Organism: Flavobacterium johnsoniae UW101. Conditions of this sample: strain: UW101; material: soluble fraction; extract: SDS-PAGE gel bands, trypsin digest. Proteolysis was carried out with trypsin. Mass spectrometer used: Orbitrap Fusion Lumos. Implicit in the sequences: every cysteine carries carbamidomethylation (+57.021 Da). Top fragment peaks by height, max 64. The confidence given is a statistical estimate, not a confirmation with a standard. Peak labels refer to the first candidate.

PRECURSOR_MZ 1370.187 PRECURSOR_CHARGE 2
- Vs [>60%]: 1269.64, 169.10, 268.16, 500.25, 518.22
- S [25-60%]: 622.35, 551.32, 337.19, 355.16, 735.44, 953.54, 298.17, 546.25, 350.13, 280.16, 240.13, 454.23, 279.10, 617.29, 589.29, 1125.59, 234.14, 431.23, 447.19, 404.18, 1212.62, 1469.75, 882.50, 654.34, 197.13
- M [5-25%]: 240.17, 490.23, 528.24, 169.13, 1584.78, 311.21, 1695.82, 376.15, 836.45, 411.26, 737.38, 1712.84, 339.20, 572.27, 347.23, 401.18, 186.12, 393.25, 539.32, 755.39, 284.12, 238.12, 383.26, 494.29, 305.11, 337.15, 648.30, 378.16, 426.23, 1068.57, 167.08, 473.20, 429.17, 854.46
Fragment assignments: 1269.64 (y13), 169.10 (internal AP), 268.16 (internal PAV), 518.22 (b5), 622.35 (y6), 551.32 (y5), 355.16 (internal DAPA), 735.44 (y7), 953.54 (y9), 298.17 (internal PVT), 350.13 (b3), 280.16 (internal PVT-H2O), 240.13 (internal APA), 279.10 (b2), 617.29 (b6), 589.29 (a6), 1125.59 (y11), 234.14 (y2), 447.19 (b4), 1212.62 (y12), 1469.75 (y15), 882.50 (y8), 654.34 (internal PVTIQD), 197.13 (internal VP), 490.23 (a5), 169.13 (internal VP-CO), 1584.78 (y16), 1695.82 (y17-NH3), 411.26 (internal PVTI), 1712.84 (y17), 339.20 (internal APAV), 347.23 (y3), 539.32 (internal PVTIQ), 284.12 (internal DAP), 494.29 (y4), 1068.57 (y10), 429.17 (b4-H2O)
Best match: YDAPAVPVTIQDTVGSGDAFLAGFLSK (99%)
Monoisotopic mass: 2738.3803 Da
Matched intensity: 69%
Protein: PfkB domain protein (Fjoh_4043, A5FCM4)
Neutral mass: 2738.359 Da